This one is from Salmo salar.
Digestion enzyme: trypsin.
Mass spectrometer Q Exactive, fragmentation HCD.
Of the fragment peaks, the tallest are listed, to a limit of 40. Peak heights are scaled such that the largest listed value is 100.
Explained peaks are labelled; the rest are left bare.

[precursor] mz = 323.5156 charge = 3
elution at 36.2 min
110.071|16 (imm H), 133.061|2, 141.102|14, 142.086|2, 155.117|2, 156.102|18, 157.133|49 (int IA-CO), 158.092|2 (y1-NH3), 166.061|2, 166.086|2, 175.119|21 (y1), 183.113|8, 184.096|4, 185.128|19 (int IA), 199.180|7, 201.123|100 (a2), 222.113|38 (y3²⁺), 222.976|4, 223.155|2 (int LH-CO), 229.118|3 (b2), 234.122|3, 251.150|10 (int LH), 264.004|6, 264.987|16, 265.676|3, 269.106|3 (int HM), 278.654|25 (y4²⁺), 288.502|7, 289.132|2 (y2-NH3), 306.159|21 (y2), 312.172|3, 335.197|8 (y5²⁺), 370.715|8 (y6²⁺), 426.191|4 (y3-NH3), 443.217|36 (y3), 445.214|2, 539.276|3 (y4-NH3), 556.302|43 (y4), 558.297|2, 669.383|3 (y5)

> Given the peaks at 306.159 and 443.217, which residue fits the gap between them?
Observed difference: 137.058. Matching residue: histidine (H). Residue mass: 137.059.

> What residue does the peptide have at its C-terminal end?
R, that is, arginine.

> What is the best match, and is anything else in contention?
DIALLHMR - firm, 99%

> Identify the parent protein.
Prothrombin (LOC106561958, A0A1S3KUC3), residues 459 to 466; it is shared, with other genes numbering 1.

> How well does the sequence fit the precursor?
The theoretical value, m/z 323.5164, yields a relative error of -2.4 ppm.

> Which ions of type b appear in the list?
b2.

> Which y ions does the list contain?
y1, y2, y3, y4, y5 and y6.